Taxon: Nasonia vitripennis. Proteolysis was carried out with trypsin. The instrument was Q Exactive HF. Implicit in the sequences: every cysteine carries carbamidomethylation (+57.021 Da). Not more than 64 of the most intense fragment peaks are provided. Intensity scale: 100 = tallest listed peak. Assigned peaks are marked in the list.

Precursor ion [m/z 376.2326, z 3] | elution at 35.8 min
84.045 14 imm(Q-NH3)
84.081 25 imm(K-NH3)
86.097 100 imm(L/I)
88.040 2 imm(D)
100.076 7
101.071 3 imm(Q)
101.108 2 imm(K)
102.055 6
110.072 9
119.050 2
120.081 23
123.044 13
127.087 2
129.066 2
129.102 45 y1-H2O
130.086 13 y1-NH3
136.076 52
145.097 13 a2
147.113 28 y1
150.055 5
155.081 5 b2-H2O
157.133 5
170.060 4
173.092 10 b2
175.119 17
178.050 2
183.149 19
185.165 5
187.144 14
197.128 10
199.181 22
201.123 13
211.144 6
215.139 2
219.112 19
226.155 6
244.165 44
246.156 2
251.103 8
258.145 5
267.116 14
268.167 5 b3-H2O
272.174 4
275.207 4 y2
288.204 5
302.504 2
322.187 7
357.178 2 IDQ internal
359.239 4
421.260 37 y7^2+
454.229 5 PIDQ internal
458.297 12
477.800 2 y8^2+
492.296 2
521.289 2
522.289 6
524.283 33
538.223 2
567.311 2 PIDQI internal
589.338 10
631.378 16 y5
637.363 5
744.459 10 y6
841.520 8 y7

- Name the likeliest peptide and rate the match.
  ATLPIDQIKK
How sure: almost certain, 99%